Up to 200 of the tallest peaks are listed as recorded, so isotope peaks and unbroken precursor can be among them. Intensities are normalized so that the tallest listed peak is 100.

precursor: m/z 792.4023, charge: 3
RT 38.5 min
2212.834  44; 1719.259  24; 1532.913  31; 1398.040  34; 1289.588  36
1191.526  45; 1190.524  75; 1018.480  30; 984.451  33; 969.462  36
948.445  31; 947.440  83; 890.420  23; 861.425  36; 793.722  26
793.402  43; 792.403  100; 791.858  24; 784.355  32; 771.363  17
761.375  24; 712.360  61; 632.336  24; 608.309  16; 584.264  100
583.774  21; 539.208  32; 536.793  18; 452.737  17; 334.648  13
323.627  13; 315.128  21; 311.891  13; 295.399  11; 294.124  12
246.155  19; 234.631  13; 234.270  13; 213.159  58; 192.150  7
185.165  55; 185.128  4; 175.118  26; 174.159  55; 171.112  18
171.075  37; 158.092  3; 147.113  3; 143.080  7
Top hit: IVVTKDN(deam)TTIVDGAGEQ(deam)SEVAAR
Conf.: favoured
Alternative assignments: nothing close
Precursor neutral mass: 2374.185 Da
Marked peaks:
158.09,y1-NH3
175.12,y1
185.17,a2
213.16,b2
246.16,y2
315.13,internal GAGE
632.34,y6
761.38,y7
792.40,precursor^3
890.42,y8
947.44,y9
948.45,y9 iso1
1018.48,y10
1190.52,y12
1191.53,y12 iso1
1289.59,y13

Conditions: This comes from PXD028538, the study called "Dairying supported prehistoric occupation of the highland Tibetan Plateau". The digestion used trypsin. Instrument: Q Exactive.